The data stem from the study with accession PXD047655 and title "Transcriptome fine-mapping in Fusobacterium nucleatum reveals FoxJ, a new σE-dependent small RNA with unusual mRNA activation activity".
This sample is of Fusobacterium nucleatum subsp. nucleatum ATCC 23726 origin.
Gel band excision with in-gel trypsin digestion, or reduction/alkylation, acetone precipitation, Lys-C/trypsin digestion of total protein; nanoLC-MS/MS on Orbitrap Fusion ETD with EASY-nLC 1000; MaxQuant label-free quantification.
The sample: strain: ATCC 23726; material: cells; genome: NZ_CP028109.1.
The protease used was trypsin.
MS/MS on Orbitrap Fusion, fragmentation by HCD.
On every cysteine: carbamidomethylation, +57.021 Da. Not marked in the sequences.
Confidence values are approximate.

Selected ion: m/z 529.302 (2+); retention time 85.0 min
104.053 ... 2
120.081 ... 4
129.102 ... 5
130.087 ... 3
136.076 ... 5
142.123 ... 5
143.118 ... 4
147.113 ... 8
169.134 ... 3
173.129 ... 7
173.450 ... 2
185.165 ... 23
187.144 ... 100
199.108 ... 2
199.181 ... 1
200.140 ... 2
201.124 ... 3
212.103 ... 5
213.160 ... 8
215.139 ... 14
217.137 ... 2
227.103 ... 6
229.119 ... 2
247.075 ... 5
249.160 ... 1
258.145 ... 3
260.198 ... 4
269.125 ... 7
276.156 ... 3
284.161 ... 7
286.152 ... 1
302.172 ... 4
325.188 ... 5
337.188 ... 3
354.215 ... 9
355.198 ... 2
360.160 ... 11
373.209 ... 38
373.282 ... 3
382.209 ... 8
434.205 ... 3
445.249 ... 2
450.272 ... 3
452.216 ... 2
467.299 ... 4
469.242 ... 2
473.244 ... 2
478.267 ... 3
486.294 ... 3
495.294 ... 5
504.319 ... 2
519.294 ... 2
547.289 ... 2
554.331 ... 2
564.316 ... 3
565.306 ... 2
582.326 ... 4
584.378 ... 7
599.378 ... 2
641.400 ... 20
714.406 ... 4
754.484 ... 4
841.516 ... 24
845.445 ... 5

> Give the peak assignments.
[(147.11, "y1"), (276.16, "y2"), (373.21, "y3"), (486.29, "y4"), (599.38, "y5"), (714.41, "y6"), (845.45, "y7"), (213.16, "b2"), (129.10, "y1-H2O"), (130.09, "y1-NH3"), (258.15, "y2-H2O"), (355.20, "y3-H2O"), (185.17, "a2"), (360.16, "int. LMD"), (473.24, "int. LMDI"), (104.05, "imm M")]

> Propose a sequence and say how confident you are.
VLMDIIPEK
P(correct): 0.99